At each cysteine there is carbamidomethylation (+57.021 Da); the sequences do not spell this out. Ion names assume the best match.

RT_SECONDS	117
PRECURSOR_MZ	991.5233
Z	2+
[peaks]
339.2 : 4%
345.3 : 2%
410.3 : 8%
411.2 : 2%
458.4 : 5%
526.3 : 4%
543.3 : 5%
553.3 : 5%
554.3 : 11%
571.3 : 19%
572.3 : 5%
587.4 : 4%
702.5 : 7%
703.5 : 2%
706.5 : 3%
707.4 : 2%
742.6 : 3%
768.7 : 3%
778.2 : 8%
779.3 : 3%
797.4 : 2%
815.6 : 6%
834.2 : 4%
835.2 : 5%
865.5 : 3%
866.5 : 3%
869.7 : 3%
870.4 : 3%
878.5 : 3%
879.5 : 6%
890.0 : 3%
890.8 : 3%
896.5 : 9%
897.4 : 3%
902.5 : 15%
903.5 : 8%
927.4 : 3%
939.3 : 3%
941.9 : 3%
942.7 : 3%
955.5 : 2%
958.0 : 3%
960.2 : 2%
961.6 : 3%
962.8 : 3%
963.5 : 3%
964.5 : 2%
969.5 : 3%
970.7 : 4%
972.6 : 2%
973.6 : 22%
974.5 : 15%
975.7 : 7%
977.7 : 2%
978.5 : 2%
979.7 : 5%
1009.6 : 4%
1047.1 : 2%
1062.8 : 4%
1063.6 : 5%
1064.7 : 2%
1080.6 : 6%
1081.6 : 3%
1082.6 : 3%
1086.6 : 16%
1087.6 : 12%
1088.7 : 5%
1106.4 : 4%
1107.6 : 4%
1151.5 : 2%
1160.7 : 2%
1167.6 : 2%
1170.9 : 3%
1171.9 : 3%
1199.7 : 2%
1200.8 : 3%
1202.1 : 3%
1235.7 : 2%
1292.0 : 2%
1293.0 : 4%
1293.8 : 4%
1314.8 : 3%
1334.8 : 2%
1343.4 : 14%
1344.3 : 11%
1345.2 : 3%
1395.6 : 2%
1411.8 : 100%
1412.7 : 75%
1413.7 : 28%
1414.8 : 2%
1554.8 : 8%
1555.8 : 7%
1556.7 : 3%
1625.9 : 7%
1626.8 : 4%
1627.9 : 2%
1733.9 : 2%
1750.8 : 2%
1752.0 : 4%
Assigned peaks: 339.2 = b3-H2O; 345.3 = y3; 410.3 = b4-H2O; 458.4 = y4; 543.3 = a5; 553.3 = b5-H2O; 554.3 = b5-NH3; 571.3 = b5; 572.3 = b5 isotope; 587.4 = y5; 702.5 = y6; 703.5 = y6 isotope; 778.2 = y14 2+; 815.6 = y7; 878.5 = b8-H2O; 879.5 = b8-NH3; 896.5 = b8; 897.4 = b8 isotope; 902.5 = y8; 903.5 = y8 isotope; 973.6 = y9; 974.5 = y9 isotope; 1009.6 = b9; 1063.6 = b10-NH3; 1064.7 = b10-NH3 isotope; 1080.6 = b10; 1081.6 = b10 isotope; 1086.6 = y10; 1087.6 = y10 isotope; 1167.6 = b11; 1199.7 = y11; 1314.8 = y12; 1411.8 = y13; 1412.7 = y13 isotope; 1554.8 = y14; 1555.8 = y14 isotope; 1625.9 = y15; 1626.8 = y15 isotope; 1733.9 = b16-NH3
Leading candidate: ENIAE(+14.02)PDILASLDELIGR, probability 0.90
Backbone bonds with an ion: 13 of 17; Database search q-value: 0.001; Neutral mass: 1981.032 Da

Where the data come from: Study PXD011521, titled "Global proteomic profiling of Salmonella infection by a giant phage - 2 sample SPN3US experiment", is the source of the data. The proteins had been digested by trypsin. The data come from LTQ Orbitrap Velos. Low-resolution MS/MS; allow 0.5 m/z on fragment masses.